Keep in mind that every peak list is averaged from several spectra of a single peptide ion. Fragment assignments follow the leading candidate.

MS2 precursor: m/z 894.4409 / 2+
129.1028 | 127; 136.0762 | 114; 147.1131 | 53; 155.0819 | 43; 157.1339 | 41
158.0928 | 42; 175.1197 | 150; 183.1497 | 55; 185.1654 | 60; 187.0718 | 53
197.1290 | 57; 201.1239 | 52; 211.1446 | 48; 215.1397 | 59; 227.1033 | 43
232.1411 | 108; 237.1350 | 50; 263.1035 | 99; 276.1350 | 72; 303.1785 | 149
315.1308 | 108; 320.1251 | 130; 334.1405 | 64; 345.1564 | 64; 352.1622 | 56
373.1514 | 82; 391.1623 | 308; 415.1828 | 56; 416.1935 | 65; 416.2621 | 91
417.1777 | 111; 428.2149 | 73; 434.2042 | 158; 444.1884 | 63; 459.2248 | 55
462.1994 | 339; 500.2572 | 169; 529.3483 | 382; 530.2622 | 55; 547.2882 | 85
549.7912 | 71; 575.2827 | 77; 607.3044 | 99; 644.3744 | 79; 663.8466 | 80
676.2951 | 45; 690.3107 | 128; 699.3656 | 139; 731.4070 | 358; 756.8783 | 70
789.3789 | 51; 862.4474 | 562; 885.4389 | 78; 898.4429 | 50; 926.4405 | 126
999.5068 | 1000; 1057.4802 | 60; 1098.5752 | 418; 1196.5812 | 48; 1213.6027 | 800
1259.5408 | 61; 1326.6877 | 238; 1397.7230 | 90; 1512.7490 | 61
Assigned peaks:
mz,ion
175.1197,y1
232.1411,y2
303.1785,y3
416.2621,y4
529.3483,y5
644.3744,y6
731.4070,y7
862.4474,y8
999.5068,y9
500.2572,y9^2
1098.5752,y10
549.7912,y10^2
1213.6027,y11
607.3044,y11^2
1326.6877,y12
663.8466,y12^2
1397.7230,y13
699.3656,y13^2
1512.7490,y14
756.8783,y14^2
276.1350,b3
391.1623,b4
462.1994,b5
575.2827,b6
690.3107,b7
789.3789,b8
926.4405,b9
1057.4802,b10
1259.5408,b12
158.0928,y1-NH3
1196.5812,y11-NH3
373.1514,b4-H2O
444.1884,b5-H2O
434.2042,a5
547.2882,a6
898.4429,a9
885.4389,precursor-H2O^2
187.0718,int DA
237.1350,int VH
263.1035,int FD
320.1251,int GFD
334.1405,int FDA
352.1622,int DVH
415.1828,int DAID
Possible identities: {"AGFDAIDVHMSDLLAGR": 0.99}
Mods: none; Elemental formula: C77H122N22O25S; Intensity explained: 85%

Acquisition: The analysed material came from Escherichia coli. The fragmentation method was HCD.